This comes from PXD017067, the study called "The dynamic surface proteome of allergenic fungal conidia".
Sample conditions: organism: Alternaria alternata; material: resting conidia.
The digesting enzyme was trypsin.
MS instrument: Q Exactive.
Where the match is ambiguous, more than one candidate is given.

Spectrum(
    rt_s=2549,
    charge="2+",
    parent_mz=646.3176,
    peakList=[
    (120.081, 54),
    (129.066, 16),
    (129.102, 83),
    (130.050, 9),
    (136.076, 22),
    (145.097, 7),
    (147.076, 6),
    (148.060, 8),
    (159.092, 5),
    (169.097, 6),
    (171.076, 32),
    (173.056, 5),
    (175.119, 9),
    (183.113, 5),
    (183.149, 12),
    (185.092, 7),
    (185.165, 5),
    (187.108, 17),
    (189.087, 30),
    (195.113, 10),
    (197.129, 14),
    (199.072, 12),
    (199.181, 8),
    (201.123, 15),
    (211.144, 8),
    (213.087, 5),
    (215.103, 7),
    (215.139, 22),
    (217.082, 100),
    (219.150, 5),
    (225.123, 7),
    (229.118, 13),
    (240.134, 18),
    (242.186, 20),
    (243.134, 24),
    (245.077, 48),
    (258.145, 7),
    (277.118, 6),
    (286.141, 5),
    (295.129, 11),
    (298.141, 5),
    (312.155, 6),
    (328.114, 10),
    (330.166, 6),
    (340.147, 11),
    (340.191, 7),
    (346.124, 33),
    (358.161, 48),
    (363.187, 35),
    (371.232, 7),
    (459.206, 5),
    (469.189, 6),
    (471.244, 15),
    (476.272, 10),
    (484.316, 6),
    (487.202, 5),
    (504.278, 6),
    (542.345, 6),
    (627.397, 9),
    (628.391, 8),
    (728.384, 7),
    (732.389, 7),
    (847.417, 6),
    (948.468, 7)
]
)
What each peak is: y3 363.187 | y4 476.272 | b2 217.082 | b3 346.124 | b4 459.206 | b2-H2O 199.072 | b3-H2O 328.114 | a2 189.087 | int(DEL-H2O) 340.147 | int(DEL) 358.161 | int(LKE) 371.232 | int(LDEL) 471.244 | int(ELLK) 484.316 | int(ELDE) 487.202
Sequence: TDELDELLKES
Assignment confidence: 0.99
Modifications: none; Precursor mass error: +1.2 ppm; Bonds covered: 5 of 10